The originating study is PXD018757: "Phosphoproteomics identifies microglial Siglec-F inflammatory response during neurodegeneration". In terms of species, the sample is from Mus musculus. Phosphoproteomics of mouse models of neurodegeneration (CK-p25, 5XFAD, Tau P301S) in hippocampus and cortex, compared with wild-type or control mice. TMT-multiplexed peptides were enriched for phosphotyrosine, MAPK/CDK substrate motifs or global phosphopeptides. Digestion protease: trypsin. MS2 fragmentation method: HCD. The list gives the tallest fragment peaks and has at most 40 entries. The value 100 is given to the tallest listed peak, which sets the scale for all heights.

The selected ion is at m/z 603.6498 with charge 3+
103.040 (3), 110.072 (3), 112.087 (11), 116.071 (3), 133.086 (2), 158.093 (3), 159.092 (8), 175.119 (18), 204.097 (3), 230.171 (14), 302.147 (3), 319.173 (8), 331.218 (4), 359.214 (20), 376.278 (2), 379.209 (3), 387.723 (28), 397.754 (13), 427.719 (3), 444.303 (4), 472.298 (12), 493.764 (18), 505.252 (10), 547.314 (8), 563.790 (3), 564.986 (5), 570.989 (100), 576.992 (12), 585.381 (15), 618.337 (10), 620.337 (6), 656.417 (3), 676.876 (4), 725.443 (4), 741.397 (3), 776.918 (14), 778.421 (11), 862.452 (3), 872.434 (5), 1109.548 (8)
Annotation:
| m/z | ion |
|---|---|
| 175.119 | y_1 |
| 319.173 | y_3 |
| 505.252 | y_4 |
| 618.337 | y_5 |
| 387.723 | y_6++ |
| 493.764 | y_8++ |
| 359.214 | b_1 |
| 472.298 | b_2 |
| 585.381 | b_3 |
| 656.417 | b_4 |
| 158.093 | y_1-NH3 |
| 302.147 | y_3-NH3 |
| 379.209 | y_6-NH3++ |
| 872.434 | y_7-NH3 |
| 563.790 | y_10-H3PO4++ |
| 620.337 | y_11-H3PO4++ |
| 676.876 | y_12-H3PO4++ |
| 725.443 | b_5-H3PO4 |
| 547.314 | b_8-H3PO4++ |
| 331.218 | a_1 |
| 444.303 | a_2 |
| 570.989 | p-H3PO4+++ |
| 112.087 | imm R-NH3 |
| 159.092 | imm W |
| 230.171 | intact tag |
Suggested sequence: [+229.1629]-EILAS[+79.9663]PDRLWGSR (99%)
Mass error: +5.0 ppm | Share of listed intensity explained: 79% | Bonds covered: 10 of 12 | Taxon: Mus musculus | Precursor neutral mass: 1807.928 Da | Residues whose order the peaks leave open: P6-D7, G11-S12